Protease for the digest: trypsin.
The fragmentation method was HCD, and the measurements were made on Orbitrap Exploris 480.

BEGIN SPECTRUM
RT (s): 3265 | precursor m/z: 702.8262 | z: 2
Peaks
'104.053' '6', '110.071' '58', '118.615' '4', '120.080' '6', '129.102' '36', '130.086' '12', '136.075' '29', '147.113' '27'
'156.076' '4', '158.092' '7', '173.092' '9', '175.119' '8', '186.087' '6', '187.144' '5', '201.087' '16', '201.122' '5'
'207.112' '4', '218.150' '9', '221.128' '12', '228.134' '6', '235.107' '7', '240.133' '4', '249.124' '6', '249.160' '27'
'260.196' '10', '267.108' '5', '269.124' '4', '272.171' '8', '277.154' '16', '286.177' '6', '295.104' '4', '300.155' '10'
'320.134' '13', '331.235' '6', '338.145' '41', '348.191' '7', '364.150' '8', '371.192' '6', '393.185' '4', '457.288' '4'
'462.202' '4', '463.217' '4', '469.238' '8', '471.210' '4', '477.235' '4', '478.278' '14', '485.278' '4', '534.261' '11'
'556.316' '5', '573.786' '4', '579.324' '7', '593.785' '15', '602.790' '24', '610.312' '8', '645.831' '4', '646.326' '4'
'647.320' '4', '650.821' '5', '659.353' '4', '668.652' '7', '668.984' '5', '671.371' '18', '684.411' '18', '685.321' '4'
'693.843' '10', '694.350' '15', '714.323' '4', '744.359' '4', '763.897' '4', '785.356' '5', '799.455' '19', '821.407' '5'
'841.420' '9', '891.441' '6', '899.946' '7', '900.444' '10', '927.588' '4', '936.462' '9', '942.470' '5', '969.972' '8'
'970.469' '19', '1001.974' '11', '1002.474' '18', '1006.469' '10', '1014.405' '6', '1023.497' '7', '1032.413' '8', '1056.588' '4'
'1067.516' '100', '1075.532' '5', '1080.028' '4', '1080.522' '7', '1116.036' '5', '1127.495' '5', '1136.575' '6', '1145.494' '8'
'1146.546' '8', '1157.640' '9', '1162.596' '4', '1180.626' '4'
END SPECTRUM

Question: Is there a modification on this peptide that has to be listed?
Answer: No modification to report.

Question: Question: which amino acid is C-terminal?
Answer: Arginine (R).

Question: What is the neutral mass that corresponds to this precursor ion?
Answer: The value is 1403.638 Da, the product of (m/z − 1.00728) and 2.

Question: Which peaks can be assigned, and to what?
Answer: 175.119 (y1), 478.278 (y4), 841.420 (y7), 970.469 (y8), 1067.516 (y9), 534.261 (y9++), 602.790 (y10++), 201.087 (b2), 338.145 (b3), 158.092 (y1-NH3), 593.785 (y10-H2O++), 320.134 (b3-H2O), 173.092 (a2), 364.150 (int. TFD), 110.071 (H immonium), 120.080 (F immonium)

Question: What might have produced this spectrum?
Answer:
#1 AEHPETFDGFVR, 0.90
Probable co-eluting peptide: TFTEKPELELAK (2+, m/z 703.38): 147.113 (y1), 218.150 (y2), 249.124 (b2), 331.235 (y3), 799.455 (y7), 1056.588 (y9), 1075.532 (b9), 1157.640 (y10)